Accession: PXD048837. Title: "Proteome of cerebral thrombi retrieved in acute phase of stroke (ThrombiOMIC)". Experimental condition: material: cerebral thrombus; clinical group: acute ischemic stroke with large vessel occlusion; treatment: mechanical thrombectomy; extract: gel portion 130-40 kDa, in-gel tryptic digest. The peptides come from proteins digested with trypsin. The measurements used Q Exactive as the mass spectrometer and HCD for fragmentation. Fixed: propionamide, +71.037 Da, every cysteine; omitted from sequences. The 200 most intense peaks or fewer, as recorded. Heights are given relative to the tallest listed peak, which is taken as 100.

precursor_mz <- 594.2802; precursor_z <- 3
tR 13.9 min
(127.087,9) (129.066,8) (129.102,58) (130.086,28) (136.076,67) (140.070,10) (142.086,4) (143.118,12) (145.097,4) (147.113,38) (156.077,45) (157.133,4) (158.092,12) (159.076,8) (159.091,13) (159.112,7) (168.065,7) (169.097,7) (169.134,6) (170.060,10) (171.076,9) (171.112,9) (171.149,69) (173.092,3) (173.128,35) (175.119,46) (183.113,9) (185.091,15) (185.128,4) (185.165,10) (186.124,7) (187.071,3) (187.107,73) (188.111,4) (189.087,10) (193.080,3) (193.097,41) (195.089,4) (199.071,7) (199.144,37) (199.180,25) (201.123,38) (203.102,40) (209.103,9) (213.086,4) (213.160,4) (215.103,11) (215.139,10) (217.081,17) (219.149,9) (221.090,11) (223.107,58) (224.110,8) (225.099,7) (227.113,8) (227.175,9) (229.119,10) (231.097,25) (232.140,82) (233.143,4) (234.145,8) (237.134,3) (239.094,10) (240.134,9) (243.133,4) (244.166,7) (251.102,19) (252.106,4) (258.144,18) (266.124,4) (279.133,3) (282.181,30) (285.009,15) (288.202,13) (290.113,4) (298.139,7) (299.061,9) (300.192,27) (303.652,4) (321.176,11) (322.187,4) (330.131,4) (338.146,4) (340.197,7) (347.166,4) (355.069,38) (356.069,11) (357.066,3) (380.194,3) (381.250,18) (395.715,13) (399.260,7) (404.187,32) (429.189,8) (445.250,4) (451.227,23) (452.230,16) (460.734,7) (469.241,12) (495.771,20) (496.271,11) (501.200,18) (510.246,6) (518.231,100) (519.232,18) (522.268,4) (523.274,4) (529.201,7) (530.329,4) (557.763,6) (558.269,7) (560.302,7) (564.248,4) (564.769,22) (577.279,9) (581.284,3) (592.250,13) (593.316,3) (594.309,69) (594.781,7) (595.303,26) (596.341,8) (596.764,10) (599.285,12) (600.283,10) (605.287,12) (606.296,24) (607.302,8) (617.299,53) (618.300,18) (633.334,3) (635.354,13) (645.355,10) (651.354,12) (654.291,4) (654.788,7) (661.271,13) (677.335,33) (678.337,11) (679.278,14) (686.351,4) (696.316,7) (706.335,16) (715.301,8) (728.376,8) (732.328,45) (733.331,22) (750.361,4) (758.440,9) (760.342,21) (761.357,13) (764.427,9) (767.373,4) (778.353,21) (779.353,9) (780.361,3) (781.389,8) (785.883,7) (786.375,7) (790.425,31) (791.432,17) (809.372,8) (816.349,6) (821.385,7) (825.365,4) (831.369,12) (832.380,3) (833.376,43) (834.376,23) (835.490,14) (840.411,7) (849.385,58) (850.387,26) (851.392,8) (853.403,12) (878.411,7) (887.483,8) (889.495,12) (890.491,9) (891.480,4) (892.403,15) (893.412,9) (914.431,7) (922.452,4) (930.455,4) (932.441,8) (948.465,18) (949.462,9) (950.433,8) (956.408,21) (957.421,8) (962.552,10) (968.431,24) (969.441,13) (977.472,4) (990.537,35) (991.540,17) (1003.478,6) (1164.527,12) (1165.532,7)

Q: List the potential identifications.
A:
* SYFGHSVAVTDVNGDGR, 99%

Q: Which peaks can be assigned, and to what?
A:
136.076,imm. Y
158.092,y1-NH3
175.119,y1
223.107,a2
224.110,a2+i
232.140,y2
233.143,y2+i
240.134,internal-SVA-H2O
251.102,b2
252.106,b2+i
258.144,internal-SVA
347.166,y3
404.187,y4
429.189,internal-FGHS
501.200,y5-NH3
518.231,y5
519.232,y5+i
592.250,b5
599.285,y6-H2O
617.299,y6
618.300,y6+i
661.271,b6-H2O
679.278,b6
715.301,y7-NH3
732.328,y7
733.331,y7+i
750.361,a7
760.342,b7-H2O
778.353,b7
779.353,b7+i
780.361,b7+2i
816.349,y8-NH3
831.369,b8-H2O
832.380,b8-H2O+i
833.376,y8
834.376,y8+i
849.385,b8
850.387,b8+i
851.392,b8+2i
914.431,y9-H2O
930.455,b9-H2O
932.441,y9
948.465,b9
949.462,b9+i
1003.478,y10
1164.527,b11
1165.532,b11+i

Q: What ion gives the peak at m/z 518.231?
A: The peak at m/z 518.231 belongs to y5, i.e. the last 5 residues (NGDGR), charge 1+.

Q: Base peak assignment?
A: m/z 518.231 represents y5, namely the last 5 residues (NGDGR), charge 1+.

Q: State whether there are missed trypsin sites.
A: Zero.

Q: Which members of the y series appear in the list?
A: y1, y2, y3, y4, y5, y6, y7, y8, y9 and y10.